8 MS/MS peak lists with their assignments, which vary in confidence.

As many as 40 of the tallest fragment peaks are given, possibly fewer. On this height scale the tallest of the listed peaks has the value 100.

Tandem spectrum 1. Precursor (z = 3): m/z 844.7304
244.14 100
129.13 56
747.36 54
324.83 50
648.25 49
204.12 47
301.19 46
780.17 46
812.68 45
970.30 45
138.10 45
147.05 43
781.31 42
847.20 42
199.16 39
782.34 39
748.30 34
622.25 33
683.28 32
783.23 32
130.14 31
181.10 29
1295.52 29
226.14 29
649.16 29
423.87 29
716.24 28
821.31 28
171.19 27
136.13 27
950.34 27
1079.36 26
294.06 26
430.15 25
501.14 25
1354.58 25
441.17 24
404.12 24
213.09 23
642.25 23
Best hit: KGESVM(+15.99)VVPT(+79.97)LSEEEAKQCFPK 75% or KGESVM(+15.99)VVPTLS(+79.97)EEEAKQCFPK 20%
Protein match: Peroxiredoxin-6 (Prdx6, O08709) | Protein's organism: Mus musculus | Measured neutral mass: 2531.169 Da
Ions assigned (best match): 129.13: y1-H2O, 147.05: y1, 226.14: y2-H2O, 244.14: y2, 324.83: b6 2+, 423.87: b8 2+, 501.14: b5, 622.25: y5, 648.25: b6 or y11 2+, 747.36: b7, 748.30: b7 isotope, 821.31: y7, 950.34: y8, 1079.36: y9, 1295.52: y11

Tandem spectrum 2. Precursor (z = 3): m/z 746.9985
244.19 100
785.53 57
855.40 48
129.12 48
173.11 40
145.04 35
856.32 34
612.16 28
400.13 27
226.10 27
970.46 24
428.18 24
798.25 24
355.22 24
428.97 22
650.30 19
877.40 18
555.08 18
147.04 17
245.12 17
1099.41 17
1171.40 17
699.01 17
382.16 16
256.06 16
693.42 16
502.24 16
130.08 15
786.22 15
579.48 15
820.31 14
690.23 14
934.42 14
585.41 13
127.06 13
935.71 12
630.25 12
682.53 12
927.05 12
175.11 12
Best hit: ATTDNS(+79.97)PSSKAEDGPAKEEPK 95%
Explained intensity: 62% | Protein match: Neuromodulin (Gap43, P06837) | Protein's organism: Mus musculus | Measured neutral mass: 2237.974 Da
Ions assigned: 129.12: y1-H2O, 145.04: a2, 147.04: y1, 173.11: b2, 226.10: y2-H2O, 244.19: y2, 256.06: b3-H2O, 355.22: y3-H2O, 502.24: y4, 630.25: y5, 693.42: y13 2+, 785.53: y15 2+, 798.25: y7, 820.31: b17-H3PO4 2+ or y16-H3PO4 2+, 855.40: y8, 856.32: y8 isotope, 970.46: y9, 1099.41: y10, 1171.40: b12-H3PO4

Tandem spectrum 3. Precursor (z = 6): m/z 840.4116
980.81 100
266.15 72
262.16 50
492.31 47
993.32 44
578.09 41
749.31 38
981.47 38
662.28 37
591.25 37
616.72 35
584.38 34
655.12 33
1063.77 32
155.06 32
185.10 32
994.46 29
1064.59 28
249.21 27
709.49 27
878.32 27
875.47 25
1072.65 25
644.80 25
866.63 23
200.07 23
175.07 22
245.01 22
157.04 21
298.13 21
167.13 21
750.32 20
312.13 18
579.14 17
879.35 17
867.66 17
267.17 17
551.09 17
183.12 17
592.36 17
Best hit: unidentified
Measured neutral mass: 5036.426 Da

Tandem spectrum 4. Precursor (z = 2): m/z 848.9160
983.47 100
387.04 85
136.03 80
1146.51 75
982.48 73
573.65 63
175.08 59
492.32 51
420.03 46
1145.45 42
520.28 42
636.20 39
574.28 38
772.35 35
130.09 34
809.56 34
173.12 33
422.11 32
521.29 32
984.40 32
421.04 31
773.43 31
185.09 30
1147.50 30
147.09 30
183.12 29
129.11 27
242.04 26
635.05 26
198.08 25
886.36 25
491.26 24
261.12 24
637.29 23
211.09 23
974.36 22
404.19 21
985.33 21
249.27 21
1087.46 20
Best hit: no peptide assigned
Measured neutral mass: 1695.817 Da

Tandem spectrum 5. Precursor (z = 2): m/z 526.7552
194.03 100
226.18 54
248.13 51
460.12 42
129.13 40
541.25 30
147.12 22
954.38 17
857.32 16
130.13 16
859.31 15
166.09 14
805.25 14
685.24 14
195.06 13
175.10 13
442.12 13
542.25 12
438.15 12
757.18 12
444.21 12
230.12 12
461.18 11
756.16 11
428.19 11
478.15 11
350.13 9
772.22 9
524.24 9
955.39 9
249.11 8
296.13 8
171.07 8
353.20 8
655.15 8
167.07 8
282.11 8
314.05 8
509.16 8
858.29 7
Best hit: KPESTVPS(+79.97)K 45% or KPEST(+79.97)VPSK 30% or KPES(+79.97)TVPSK 10% or another sequence or form 15%
Protein match: Intracellular hyaluronan-binding protein 4 (Habp4, Q9JKS5) | Protein's organism: Mus musculus | Measured neutral mass: 1051.496 Da
Ions assigned (best match): 129.13: y1-H2O, 147.12: y1, 226.18: b2, 296.13: y2-H2O, 314.05: y2, 442.12: b4, 478.15: precursor-H3PO4 2+

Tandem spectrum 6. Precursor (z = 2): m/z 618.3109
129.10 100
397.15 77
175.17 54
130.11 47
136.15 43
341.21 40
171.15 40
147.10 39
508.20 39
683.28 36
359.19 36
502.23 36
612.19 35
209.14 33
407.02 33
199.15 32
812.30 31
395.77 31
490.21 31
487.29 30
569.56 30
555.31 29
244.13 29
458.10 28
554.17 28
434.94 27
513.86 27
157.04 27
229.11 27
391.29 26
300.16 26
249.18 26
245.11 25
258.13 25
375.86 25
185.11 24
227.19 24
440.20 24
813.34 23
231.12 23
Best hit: KQS(+79.97)KEPVPSR 99%
Explained intensity: 30% | Measured neutral mass: 1234.607 Da
Ions assigned: 157.04: y1-H2O, 175.17: y1, 229.11: a2, 244.13: y2-H2O, 359.19: y3, 407.02: y7 2+ or b3-NH3, 440.20: y4-H2O, 458.10: y4, 490.21: y8 2+, 554.17: y9 2+, 555.31: y5, 569.56: precursor-H3PO4 2+, 812.30: y7

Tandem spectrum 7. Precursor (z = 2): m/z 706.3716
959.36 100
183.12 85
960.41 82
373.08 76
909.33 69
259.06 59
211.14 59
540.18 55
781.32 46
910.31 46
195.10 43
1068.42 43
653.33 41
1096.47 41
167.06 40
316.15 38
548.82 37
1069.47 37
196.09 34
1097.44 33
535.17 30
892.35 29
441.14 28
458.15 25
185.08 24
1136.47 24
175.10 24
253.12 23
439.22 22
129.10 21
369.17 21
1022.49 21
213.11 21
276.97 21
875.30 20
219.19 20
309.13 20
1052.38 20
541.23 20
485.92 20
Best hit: (+42.01)-FQGKKS(+79.97)IKPTR 85% or (+42.01)-FQGKKSIKPT(+79.97)R 10%
Explained intensity: 25% | Measured neutral mass: 1410.729 Da
Ions assigned (best match): 175.10: y1, 316.15: b5 2+, 373.08: y3, 781.32: y6, 892.35: y7-NH3, 909.33: y7, 910.31: y7 isotope, 1022.49: b8-NH3, 1136.47: b9

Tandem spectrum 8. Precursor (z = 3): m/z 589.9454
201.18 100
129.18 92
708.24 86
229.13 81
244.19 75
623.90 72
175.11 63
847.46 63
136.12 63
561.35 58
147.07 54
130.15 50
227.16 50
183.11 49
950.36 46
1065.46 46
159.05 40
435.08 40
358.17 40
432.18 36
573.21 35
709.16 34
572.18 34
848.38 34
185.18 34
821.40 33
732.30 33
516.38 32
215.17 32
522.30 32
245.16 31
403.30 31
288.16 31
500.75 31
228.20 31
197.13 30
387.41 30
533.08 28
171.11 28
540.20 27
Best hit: RVFITDDFHDM(+15.99)MPK 90%
Explained intensity: 30% | Measured neutral mass: 1766.814 Da
Ions assigned: 129.18: a1 or y1-H2O, 147.07: y1, 244.19: y2, 387.41: y6 2+, 403.30: b3, 516.38: b4, 522.30: y4, 623.90: b10 2+, 732.30: b6, 847.46: b7, 848.38: b7 isotope

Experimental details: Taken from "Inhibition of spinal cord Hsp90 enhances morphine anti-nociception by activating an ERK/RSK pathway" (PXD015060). Organism of origin: Mus musculus. Spectra from Orbitrap Fusion Lumos. Expect fragment mass errors of up to 0.5 m/z.